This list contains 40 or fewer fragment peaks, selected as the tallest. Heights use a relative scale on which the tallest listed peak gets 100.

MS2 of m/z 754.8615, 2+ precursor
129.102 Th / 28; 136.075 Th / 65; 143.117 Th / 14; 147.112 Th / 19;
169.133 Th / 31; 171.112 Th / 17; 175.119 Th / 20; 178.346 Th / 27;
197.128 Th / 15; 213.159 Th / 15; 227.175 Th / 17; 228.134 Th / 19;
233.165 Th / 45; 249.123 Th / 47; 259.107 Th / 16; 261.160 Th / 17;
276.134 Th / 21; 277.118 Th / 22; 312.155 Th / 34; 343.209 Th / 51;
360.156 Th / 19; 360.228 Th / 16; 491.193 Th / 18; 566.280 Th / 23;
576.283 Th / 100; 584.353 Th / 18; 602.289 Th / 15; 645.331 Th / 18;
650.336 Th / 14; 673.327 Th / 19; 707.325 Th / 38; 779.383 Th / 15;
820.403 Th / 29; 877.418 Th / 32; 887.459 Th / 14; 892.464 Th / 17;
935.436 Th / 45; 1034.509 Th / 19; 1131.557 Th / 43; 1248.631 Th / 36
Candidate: EFTPVDIMPGGSMK
Posterior probability: 0.99
PTMs: none
Molecular formula: C66H105N15O21S2
Calculated mass: 1507.7051 Da
Cleavages seen: 8 of 13
Observed mass: 1507.708 Da
Residues whose order the peaks leave open: E1-F2, P9-M13
Fragment ions: 576.283 = y6, 249.123 = a2, 935.436 = y9, 1131.557 = y11, 707.325 = y7, 312.155 = internal-PVD, 820.403 = y8, 129.102 = y1-H2O, 566.280 = y11++, 277.118 = b2, 360.156 = b3-H2O, 1034.509 = y10, 147.112 = y1, 259.107 = b2-H2O

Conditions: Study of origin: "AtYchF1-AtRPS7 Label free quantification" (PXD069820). Material from Arabidopsis thaliana was analysed. Digestion of the proteins employed trypsin. Data were collected with HCD fragmentation on Orbitrap Fusion Lumos.